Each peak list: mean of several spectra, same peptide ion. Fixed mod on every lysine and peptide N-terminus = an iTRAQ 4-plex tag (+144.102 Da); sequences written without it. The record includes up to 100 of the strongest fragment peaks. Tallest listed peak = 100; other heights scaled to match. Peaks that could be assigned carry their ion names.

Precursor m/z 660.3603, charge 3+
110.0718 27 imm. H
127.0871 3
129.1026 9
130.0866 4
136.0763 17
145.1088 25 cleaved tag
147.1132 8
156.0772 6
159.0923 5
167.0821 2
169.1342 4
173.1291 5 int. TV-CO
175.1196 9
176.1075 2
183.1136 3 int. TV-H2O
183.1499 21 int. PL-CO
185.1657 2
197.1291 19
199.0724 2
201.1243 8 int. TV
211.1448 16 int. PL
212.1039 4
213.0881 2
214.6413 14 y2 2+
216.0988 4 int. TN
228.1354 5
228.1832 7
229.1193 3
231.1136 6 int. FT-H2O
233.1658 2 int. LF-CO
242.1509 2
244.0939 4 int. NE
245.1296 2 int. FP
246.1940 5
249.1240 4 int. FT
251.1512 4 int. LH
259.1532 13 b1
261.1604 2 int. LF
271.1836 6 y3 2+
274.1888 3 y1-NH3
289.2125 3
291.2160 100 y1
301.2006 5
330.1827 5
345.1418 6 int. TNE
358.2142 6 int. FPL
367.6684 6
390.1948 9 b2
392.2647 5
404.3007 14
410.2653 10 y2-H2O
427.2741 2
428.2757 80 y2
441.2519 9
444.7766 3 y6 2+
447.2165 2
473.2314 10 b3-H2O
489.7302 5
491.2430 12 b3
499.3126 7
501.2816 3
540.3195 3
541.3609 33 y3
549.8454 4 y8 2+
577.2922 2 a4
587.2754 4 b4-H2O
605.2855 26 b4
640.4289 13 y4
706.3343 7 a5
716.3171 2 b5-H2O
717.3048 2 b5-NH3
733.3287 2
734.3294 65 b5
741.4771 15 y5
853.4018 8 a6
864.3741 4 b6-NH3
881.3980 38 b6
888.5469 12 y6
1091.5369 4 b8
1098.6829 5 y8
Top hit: NMTNEFPLFTVLHK (confidence 0.99)
Theoretical neutral mass: 1978.0590 Da | Cleavages seen: 12 of 13

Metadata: The sample analysed here came from Plasmodium falciparum. Fragmented using HCD.